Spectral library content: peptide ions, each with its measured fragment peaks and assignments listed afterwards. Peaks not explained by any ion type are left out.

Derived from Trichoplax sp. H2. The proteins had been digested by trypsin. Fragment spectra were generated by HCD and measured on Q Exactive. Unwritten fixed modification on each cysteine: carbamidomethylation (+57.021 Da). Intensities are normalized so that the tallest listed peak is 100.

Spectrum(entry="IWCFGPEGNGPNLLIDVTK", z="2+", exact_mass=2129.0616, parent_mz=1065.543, data=[(147.112,30.10,"y1"),(155.082,14.73,"internal GP"),(159.092,16.17,"immonium W"),(248.159,67.58,"y2"),(272.175,64.75,"a2"),(284.124,17.02,"internal GPE"),(300.169,100.00,"b2"),(325.188,15.32,"internal PNL"),(365.127,28.10,"internal CFG"),(460.202,85.30,"b3"),(462.253,96.53,"y4"),(575.347,16.02,"y5"),(664.291,17.43,"b5"),(1069.619,36.91,"y10"),(1240.698,22.74,"y12"),(1241.700,22.91,"y12 iso1"),(1466.764,53.32,"y14"),(1523.793,69.04,"y15"),(1670.854,31.96,"y16")])
Assignment confidence: very strong